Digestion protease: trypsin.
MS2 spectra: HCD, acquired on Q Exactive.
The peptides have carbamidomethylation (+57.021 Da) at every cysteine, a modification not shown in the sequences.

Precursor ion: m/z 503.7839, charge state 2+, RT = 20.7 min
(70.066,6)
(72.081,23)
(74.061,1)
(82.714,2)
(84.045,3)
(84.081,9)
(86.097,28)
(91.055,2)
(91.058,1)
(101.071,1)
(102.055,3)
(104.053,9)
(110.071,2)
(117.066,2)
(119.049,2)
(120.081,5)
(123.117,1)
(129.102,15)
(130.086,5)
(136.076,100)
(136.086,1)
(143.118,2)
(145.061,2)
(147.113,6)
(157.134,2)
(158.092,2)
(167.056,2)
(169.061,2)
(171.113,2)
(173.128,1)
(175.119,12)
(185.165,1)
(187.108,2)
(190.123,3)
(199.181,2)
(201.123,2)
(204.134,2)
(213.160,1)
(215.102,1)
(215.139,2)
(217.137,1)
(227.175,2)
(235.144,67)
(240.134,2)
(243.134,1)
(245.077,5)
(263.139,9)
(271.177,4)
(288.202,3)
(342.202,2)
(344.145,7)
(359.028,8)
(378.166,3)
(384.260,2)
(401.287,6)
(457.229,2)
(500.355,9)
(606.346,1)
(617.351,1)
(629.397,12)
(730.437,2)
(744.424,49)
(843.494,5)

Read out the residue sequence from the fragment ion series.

Neutral precursor mass: 1005.553 Da, from m/z 503.7839 at charge 2+.

y series read C-terminus first; origin at water plus a proton (19.018):
y1 175.119: +156.101 = R
y2 288.202: +113.083 = L/I
y3 401.287: +113.085 = L/I
y4 500.355: +99.068 = V
y5 629.397: +129.042 = E
y6 744.424: +115.027 = D
y7 843.494: +99.070 = V
The last y ion falls 163.07 short of MH+, which corresponds to Y

The b ions, taken from the N-terminus, build up from a proton (1.007):
b2 263.139: +262.132 = possibly V + Y (order not shown)
b3 378.166: +115.027 = D

We match the spectrum to YVDEVIIR, calculated mass 1005.549 Da. Note that the steps do not separate L from I.

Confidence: very high
Ion assignments: 72.081: immonium V | 84.045: immonium E-H2O | 86.097: immonium L/I | 102.055: immonium E | 136.076: immonium Y | 158.092: y1-NH3 | 175.119: y1 | 185.165: int VI-CO | 187.108: int VD-CO | 199.181: int II-CO | 213.160: int VI | 215.102: int VD | 227.175: int II | 235.144: a2 | 245.077: int DE | 263.139: b2 | 271.177: y2-NH3 | 288.202: y2 | 342.202: int EVI | 344.145: int VDE | 378.166: b3 | 384.260: y3-NH3 | 401.287: y3 | 457.229: int DEVI | 500.355: y4 | 629.397: y5 | 744.424: y6 | 843.494: y7